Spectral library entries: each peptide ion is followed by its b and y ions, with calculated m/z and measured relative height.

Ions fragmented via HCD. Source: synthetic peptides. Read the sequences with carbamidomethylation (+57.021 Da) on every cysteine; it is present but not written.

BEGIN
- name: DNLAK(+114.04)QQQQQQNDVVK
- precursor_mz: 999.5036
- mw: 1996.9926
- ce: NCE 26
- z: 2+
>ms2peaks
[147.113,21] (y1)
[230.077,41] (b2)
[246.181,44] (y2)
[343.161,70] (b3)
[345.250,30] (y3)
[414.198,40] (b4)
[460.277,27] (y4)
[574.320,39] (y5)
[656.336,73] (b5)
[702.378,50] (y6)
[769.869,4] (b12^2+)
[784.395,63] (b6)
[792.908,95] (y12^2+)
[827.382,12] (b13^2+)
[828.427,73] (y13^2+)
[830.437,57] (y7)
[876.917,26] (b14^2+)
[884.969,42] (y14^2+)
[912.453,34] (b7)
[926.451,19] (b15^2+)
[941.990,29] (y15^2+)
[958.495,59] (y8)
[1040.512,35] (b8)
[1086.554,71] (y9)
[1168.571,25] (b9)
[1214.612,82] (y10)
[1296.629,17] (b10)
[1342.671,100] (y11)
[1424.688,12] (b11)
[1538.731,6] (b12)
[1584.809,20] (y12)
[1653.758,5] (b13)
[1655.846,7] (y13)
END

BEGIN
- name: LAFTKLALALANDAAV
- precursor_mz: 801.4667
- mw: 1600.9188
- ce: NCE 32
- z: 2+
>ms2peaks
[118.086,10] (y1)
[185.128,64] (b2)
[189.123,30] (y2)
[260.160,6] (y3)
[332.197,13] (b3)
[375.187,2] (y4)
[429.776,6] (b8^2+)
[433.245,17] (b4)
[465.295,32] (b9^2+)
[489.230,4] (y5)
[521.837,26] (b10^2+)
[557.355,14] (b11^2+)
[560.267,6] (y6)
[561.340,19] (b5)
[614.377,8] (b12^2+)
[671.890,38] (b13^2+)
[673.352,4] (y7)
[674.424,38] (b6)
[707.409,3] (b14^2+)
[744.389,3] (y8)
[745.461,69] (b7)
[857.473,1] (y9)
[858.545,54] (b8)
[929.582,100] (b9)
[1042.666,43] (b10)
[1113.703,19] (b11)
[1227.746,2] (b12)
[1270.737,1] (y13)
[1342.773,5] (b13)
[1413.810,2] (b14)
END

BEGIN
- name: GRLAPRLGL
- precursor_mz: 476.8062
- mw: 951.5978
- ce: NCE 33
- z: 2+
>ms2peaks
[132.102,61] (y1)
[189.123,43] (y2)
[214.130,29] (b2)
[278.184,11] (y5^2+)
[326.206,50] (b6^2+)
[398.251,46] (b4)
[411.259,14] (b8^2+)
[555.361,100] (y5)
[626.398,89] (y6)
[739.482,100] (y7)
END

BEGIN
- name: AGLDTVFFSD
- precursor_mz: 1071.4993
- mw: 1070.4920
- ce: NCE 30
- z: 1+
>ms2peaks
[221.077,18] (y2)
[242.150,21] (b3)
[357.177,100] (b4)
[368.145,18] (y3)
[458.225,56] (b5)
[515.214,9] (y4)
[557.293,45] (b6)
[704.361,22] (b7)
[851.430,6] (b8)
END

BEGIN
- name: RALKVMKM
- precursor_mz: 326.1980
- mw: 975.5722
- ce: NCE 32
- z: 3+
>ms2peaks
[150.058,33] (y1)
[228.146,100] (b2)
[278.153,92] (y2)
[284.700,21] (b5^2+)
[341.230,89] (b3)
[409.194,31] (y3)
[469.325,95] (b4)
[508.262,9] (y4)
[568.393,19] (b5)
END

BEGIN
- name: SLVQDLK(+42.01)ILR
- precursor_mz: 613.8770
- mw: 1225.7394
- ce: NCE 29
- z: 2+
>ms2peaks
[175.119,31] (y1)
[201.123,64] (b2)
[288.203,100] (y2)
[300.192,11] (b3)
[401.287,13] (y3)
[464.285,13] (y7^2+)
[513.819,18] (y8^2+)
[571.393,17] (y4)
[684.477,19] (y5)
[799.504,62] (y6)
[927.562,91] (y7)
[1026.631,39] (y8)
END

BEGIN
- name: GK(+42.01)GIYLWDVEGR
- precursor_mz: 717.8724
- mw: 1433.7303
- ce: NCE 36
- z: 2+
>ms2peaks
[175.119,8] (y1)
[228.134,50] (b2)
[232.140,26] (y2)
[285.156,70] (b3)
[361.183,8] (y3)
[398.240,5] (b4)
[460.251,41] (y4)
[561.303,2] (b5)
[575.278,23] (y5)
[761.358,54] (y6)
[874.442,44] (y7)
[1037.505,100] (y8)
[1150.589,14] (y9)
[1207.611,72] (y10)
END

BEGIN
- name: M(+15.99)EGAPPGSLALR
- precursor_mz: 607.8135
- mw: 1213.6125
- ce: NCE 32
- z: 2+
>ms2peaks
[175.119,4] (y1)
[277.085,38] (b2)
[334.107,44] (b3)
[357.219,7] (y7^2+)
[359.240,2] (y3)
[405.144,18] (b4)
[405.745,48] (y8^2+)
[472.324,1] (y4)
[616.378,4] (y6)
[713.430,19] (y7)
[810.483,100] (y8)
[881.520,7] (y9)
[938.542,19] (y10)
[1067.584,3] (y11)
END